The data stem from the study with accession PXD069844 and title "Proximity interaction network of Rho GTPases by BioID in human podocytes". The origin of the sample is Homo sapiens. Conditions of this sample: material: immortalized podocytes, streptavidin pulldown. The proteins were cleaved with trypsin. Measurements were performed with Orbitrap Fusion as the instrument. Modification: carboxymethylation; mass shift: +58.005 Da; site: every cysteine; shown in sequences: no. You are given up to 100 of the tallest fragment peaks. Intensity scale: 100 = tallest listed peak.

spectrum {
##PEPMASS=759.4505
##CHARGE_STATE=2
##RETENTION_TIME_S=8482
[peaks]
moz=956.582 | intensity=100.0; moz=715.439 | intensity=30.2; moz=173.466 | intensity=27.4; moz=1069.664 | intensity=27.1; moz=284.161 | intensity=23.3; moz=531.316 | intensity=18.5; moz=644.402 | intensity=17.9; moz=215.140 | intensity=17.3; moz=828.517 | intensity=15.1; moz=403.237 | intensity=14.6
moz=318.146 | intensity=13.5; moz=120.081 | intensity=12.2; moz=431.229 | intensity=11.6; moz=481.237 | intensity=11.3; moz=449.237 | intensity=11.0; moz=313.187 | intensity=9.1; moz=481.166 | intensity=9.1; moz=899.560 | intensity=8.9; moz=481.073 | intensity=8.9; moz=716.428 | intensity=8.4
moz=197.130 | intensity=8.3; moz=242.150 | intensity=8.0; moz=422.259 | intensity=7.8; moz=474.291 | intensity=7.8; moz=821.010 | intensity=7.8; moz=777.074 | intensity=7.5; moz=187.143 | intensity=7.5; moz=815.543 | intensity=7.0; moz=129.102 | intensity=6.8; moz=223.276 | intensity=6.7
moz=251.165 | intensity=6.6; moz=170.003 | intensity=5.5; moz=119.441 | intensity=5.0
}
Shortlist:
1) LTSFIGAIAIGDLVK [high, 99%]
Chemical formula: C71H120N16O20 | Calculated monoisotopic mass: 1516.8865 Da | Precursor mass error: -0.0 ppm | Intensity explained: 70% | Bond coverage: 9 of 14 | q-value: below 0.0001 | Source protein: T-complex protein 1 subunit beta (CCT2, P78371) | Location: 26-40 | Taxon: Homo sapiens | Measured neutral mass: 1516.886 Da
Fragment matches:
F immonium 120.081
y(1)-H2O+ 129.102
a(2)+ 187.143
b(2)-H2O+ 197.130
b(2)+ 215.140
internal IGA 242.150
b(3)-H2O+ 284.161
internal GAIA 313.187
b(4)-H2O+ 431.229
b(4)+ 449.237
y(4)+ 474.291
y(5)+ 531.316
y(6)+ 644.402
y(7)+ 715.439
y(8)+ 828.517
y(9)+ 899.560
y(10)+ 956.582
y(11)+ 1069.664